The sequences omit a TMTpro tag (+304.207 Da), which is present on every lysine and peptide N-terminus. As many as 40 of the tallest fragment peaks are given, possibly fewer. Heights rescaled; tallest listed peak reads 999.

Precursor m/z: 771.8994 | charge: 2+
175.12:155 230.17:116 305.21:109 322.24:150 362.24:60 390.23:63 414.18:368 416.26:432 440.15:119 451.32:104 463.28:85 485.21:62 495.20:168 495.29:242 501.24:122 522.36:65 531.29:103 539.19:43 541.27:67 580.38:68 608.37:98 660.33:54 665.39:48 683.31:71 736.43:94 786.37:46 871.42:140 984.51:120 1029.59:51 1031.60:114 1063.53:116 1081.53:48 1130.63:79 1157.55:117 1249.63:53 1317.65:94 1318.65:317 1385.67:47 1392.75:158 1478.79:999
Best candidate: W[+3.9949]IGAM[+15.9949]EDQLR
P(correct): 90%
Modified residues: oxidation to kynurenine on W1 and oxidation on M5 | Elemental formula: C60[13C]7H108N16[15N]2O21S | Precursor mass error: +0.6 ppm | Matched intensity: 32% | Backbone bonds with an ion: 8 of 9 | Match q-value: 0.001 | Protein's organism: Mus musculus | Order not shown by the fragments: Q8-L9
Assignments:
175.12 155 y1
230.17 116 ?
305.21 109 cleaved tag
322.24 150 ?
362.24 60 ?
390.23 63 ?
414.18 368 ?
416.26 432 y3
440.15 119 ?
451.32 104 ?
463.28 85 ?
485.21 62 ?
495.20 168 ?
495.29 242 b1
501.24 122 ?
522.36 65 ?
531.29 103 y4
539.19 43 ?
541.27 67 ?
580.38 68 a2
608.37 98 b2
660.33 54 y5
665.39 48 b3
683.31 71 ?
736.43 94 b4
786.37 46 ?
871.42 140 y8-CH4SO
984.51 120 y9-CH4SO
1029.59 51 ?
1031.60 114 ?
1063.53 116 b7-CH4SO
1081.53 48 ?
1130.63 79 ?
1157.55 117 ?
1249.63 53 ?
1317.65 94 ?
1318.65 317 ?
1385.67 47 ?
1392.75 158 ?
1478.79 999 ?

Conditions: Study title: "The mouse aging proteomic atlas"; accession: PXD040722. Species of origin: Mus musculus. Recorded for this sample: strain: C57BL/6J; genotype: wild type; mixed in run: ages 6, 15, 24 and 30 months. Proteins were proteolysed with trypsin. Acquired on Orbitrap Fusion Lumos.